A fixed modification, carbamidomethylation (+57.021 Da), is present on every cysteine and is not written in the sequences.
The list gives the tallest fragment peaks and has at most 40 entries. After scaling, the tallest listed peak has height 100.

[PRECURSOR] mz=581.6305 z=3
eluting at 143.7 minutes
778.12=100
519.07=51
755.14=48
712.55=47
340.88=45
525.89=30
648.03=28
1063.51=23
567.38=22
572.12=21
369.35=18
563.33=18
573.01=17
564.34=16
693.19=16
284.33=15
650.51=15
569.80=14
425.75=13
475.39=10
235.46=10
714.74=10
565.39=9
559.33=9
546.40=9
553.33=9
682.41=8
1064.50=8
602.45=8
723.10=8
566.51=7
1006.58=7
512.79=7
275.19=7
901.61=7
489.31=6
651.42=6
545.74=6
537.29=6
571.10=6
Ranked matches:
#1 GMMEMLTVLGIPHTGR | 99%
Mods: none
Chemical formula: C74H127N21O21S3
Calculated monoisotopic mass: 1741.8678 Da
Precursor error: +1.1 ppm
Explained intensity: 60%
Bonds covered: 8 of 15
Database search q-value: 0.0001
Neutral mass: 1741.870 Da
Interpreted peaks: [(284.33, "y5^2 or y8^3"), (340.88, "y6^2"), (369.35, "y7^2"), (425.75, "y8^2"), (475.39, "y9^2 or y13^3"), (519.07, "y14^3"), (525.89, "y10^2"), (567.38, "y5"), (648.03, "y12^2"), (693.19, "b6"), (712.55, "y13^2"), (778.12, "y14^2"), (1006.58, "b9"), (1063.51, "b10"), (1064.50, "b10 13C")]

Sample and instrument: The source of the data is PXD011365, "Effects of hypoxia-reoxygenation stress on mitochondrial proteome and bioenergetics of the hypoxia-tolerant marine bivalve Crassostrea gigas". The sample under study is from Magallana gigas. Digestion enzyme: trypsin. Fragmented by CID. Fragment m/z values are accurate only to about 0.5.